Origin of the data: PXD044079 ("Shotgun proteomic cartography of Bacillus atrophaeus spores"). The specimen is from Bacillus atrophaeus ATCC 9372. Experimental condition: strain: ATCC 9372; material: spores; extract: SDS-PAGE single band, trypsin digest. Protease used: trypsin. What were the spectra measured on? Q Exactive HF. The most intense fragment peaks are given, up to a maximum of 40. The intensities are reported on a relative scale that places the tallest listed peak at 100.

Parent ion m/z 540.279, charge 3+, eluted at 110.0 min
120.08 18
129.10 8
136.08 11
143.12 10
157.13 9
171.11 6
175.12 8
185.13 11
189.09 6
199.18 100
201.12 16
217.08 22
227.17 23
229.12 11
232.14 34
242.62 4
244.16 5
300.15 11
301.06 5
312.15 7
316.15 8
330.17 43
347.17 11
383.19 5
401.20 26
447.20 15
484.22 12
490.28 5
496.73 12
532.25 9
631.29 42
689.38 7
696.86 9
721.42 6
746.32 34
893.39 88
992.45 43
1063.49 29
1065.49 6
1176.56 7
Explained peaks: 175.12 [y1 +R] | 232.14 [y2 +G] | 347.17 [y3 +D] | 484.22 [y4 +H] | 242.62 [y4++] | 631.29 [y5 +F] | 316.15 [y5++] | 746.32 [y6 +D] | 893.39 [y7 +F] | 447.20 [y7++] | 992.45 [y8 +V] | 496.73 [y8++] | 1063.49 [y9 +A] | 532.25 [y9++] | 227.17 [b2 +LI] | 199.18 [a2] | 143.12 [int AV-CO] | 157.13 [int LA-CO] | 171.11 [int AV] | 185.13 [int LA] | 189.09 [int TD-CO] | 201.12 [int DL-CO] | 217.08 [int TD] | 229.12 [int DL] | 300.15 [int DLA] | 312.15 [int ITD-H2O] | 330.17 [int ITD] | 401.20 [int TDLA] | 120.08 [immonium F]
Suggested sequence: LITDLAVFDFHDGR 0.99
Mods: none; Molecular formula: C74H111N19O22; Calculated mass: 1617.8151 Da; Share of listed intensity explained: 90%; Cleavages seen: 10 of 13; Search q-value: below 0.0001; Species: Bacillus atrophaeus; Measured neutral mass: 1617.815 Da